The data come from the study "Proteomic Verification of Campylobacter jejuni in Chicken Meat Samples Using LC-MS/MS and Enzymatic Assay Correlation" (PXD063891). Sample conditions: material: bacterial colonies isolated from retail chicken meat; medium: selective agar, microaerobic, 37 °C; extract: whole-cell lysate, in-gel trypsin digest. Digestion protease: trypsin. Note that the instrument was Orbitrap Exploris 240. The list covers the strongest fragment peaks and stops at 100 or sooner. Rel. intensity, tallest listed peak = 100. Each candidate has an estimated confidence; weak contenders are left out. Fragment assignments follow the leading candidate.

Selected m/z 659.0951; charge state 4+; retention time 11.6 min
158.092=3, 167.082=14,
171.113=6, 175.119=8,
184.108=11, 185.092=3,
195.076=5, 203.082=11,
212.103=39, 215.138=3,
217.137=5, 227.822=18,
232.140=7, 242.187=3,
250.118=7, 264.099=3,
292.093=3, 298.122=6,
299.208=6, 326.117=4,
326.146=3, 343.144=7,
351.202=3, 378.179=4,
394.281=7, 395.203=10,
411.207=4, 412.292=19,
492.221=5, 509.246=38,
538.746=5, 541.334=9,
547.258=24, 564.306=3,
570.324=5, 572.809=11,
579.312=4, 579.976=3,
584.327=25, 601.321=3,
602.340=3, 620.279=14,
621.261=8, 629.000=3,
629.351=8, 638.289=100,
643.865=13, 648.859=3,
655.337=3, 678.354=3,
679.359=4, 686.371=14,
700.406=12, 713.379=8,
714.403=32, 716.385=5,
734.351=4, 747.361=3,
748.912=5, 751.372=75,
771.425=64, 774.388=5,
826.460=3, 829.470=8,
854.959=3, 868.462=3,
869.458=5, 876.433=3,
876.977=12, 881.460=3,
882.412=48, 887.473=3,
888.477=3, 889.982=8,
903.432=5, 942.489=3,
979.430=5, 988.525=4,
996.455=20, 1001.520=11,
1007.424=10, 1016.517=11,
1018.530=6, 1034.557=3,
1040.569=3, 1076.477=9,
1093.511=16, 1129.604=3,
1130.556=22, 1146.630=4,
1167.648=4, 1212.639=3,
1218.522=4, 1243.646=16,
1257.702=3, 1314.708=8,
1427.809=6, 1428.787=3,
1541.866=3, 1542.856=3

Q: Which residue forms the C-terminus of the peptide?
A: R (arginine).

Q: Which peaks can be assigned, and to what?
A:
mz,ion
175.119,y1
232.140,y2
395.203,y3
509.246,y4
638.289,y5
751.372,y6
882.412,y7
996.455,y8
1093.511,y9
547.258,y9++
734.351,y12++
876.433,y15++
171.113,b2
299.208,b3
412.292,b4
541.334,b5
158.092,y1-NH3
378.179,y3-NH3
492.221,y4-NH3
620.279,y5-H2O
621.261,y5-NH3
979.430,y8-NH3
1076.477,y9-NH3
538.746,y9-NH3++
394.281,b4-H2O
648.859,b13-NH3++
184.108,int(NP-CO)
212.103,int(NP)
242.187,int(IK)
326.146,int(NPN)
343.144,int(PNM)

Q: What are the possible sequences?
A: GIKIEGNIGRGAFINPNMLENYGR (secure, 98%)

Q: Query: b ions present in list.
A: b2, b3, b4 and b5.

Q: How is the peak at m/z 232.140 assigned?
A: Ion: y2. m/z: 232.140. Corresponds to the last 2 residues (GR), charge 1+.

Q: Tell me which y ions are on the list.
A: y1, y2, y3, y4, y5, y6, y7, y8, y9, y12 and y15.